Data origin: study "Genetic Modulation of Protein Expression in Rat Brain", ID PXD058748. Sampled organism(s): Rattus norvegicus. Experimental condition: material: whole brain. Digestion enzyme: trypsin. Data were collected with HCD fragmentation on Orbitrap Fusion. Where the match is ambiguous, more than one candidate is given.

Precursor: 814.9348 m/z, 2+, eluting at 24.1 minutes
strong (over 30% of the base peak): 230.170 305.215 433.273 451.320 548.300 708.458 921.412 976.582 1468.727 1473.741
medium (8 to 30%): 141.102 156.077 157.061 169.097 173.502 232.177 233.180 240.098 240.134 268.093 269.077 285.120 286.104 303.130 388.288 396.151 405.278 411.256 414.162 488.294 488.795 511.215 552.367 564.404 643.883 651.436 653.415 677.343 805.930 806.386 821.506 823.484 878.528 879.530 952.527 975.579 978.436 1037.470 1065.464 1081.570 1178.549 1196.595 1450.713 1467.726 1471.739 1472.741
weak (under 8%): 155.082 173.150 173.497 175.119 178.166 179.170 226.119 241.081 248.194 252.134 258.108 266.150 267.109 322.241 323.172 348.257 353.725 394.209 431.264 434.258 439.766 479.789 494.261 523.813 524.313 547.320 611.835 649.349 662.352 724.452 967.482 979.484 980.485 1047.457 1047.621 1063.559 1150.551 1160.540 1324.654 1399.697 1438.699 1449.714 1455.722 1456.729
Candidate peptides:
- [TMTpro]-QDEEDGSLK[TMTpro] - confident
Molecular formula: C56[13C]14H115N13[15N]4O26; Calculated monoisotopic mass: 1627.8550 Da; Intensity explained: 40%; Cleavages seen: 8 of 8; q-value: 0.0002; Stretches of unproven order: none
Labelled peaks:
305.215,intact tag
405.278,a1
433.273,b1
451.320,y1
548.300,b2
564.404,y2
649.349,a3
651.436,y3
677.343,b3
708.458,y4
805.930,precursor-H2O²⁺
806.386,b4
823.484,y5
921.412,b5
952.527,y6
978.436,b6
1037.470,a7
1047.457,b7-H2O
1063.559,y7-H2O
1065.464,b7
1081.570,y7
1150.551,a8
1160.540,b8-H2O
1178.549,b8
1196.595,y8